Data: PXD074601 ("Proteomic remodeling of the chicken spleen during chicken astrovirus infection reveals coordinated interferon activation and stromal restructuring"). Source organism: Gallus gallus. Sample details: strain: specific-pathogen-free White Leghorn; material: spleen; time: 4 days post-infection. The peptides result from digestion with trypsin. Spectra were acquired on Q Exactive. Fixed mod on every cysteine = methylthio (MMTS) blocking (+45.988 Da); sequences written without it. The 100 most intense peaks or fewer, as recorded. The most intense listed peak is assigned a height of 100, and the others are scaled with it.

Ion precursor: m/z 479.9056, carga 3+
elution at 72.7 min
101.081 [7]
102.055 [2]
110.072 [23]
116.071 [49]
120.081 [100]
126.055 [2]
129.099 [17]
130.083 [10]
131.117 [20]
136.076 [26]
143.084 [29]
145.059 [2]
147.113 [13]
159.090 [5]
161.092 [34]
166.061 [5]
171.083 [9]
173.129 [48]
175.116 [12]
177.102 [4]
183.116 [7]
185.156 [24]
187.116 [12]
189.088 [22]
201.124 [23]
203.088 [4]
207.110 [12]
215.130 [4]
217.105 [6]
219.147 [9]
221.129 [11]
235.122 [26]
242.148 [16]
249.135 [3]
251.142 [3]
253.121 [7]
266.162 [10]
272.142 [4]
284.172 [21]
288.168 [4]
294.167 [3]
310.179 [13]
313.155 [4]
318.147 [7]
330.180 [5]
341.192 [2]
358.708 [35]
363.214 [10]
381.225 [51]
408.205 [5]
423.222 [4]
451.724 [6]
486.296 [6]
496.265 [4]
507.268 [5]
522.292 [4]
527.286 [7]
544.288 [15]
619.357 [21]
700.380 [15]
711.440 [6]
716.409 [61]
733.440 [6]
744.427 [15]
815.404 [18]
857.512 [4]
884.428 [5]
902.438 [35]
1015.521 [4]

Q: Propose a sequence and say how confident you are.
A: STFSLSN[+0.9840]GVYPHK
Certainty: almost certain, 99%

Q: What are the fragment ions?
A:
m/z 147.113: y1
m/z 284.172: y2
m/z 381.225: y3
m/z 544.288: y4
m/z 700.380: y6
m/z 815.404: y7
m/z 408.205: y7^2
m/z 902.438: y8
m/z 451.724: y8^2
m/z 1015.521: y9
m/z 189.088: b2
m/z 266.162: y2-H2O
m/z 363.214: y3-H2O
m/z 884.428: y8-H2O
m/z 318.147: b3-H2O
m/z 161.092: a2
m/z 110.072: imm(H)
m/z 120.081: imm(F)
m/z 136.076: imm(Y)